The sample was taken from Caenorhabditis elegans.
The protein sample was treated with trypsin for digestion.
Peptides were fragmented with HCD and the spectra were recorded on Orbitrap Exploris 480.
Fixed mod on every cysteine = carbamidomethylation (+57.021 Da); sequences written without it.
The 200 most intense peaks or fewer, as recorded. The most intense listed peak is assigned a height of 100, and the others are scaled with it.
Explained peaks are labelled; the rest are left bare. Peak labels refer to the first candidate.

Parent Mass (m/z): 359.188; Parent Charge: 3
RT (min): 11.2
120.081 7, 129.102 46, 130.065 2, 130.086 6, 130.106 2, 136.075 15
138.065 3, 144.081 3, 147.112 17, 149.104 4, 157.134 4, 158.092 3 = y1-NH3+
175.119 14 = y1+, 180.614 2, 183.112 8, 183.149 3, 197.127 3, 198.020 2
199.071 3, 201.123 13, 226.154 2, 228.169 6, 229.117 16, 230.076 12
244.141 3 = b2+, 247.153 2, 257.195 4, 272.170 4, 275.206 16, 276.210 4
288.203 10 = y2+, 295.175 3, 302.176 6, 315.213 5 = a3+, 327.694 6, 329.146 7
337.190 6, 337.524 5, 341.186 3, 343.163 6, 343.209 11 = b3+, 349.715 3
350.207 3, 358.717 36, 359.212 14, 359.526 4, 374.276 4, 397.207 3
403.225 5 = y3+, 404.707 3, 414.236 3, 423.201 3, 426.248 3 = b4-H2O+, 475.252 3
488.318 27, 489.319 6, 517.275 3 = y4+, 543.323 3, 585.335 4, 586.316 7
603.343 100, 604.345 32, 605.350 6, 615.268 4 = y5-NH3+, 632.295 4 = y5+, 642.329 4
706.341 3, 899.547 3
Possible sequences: {"RSVTDNDIR": "highly likely"}
Modified residues: none | Intensity explained: 11% | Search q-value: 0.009 | Order not shown by the fragments: R1-S2